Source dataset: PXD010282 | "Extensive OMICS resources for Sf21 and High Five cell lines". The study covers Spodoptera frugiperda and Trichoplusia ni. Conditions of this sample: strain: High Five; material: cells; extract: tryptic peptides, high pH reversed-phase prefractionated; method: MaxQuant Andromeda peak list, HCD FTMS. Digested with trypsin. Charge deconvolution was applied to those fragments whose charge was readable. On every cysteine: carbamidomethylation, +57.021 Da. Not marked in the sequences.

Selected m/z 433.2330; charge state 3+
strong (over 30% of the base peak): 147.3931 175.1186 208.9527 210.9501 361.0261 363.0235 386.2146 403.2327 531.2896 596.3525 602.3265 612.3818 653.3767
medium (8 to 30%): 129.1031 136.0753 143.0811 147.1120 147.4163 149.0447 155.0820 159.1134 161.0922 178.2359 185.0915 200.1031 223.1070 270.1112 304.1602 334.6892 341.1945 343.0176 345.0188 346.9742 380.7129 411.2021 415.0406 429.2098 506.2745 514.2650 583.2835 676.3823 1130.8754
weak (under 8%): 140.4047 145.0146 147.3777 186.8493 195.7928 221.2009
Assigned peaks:
| m/z | ion |
|---|---|
| 175.1186 | y1 +R |
| 304.1602 | y2 +E |
| 403.2327 | y3 +V |
| 531.2896 | y4 +Q |
| 602.3265 | y5 +A |
| 429.2098 | b4 |
| 583.2835 | b6 +PG |
| 514.2650 | y4-NH3 |
| 411.2021 | b4-H2O |
Candidate: GNKEPGIAQVER, probability 0.99
Elemental formula: C54H92N18O19; Precursor error: -1.1 ppm; Share of listed intensity explained: 29%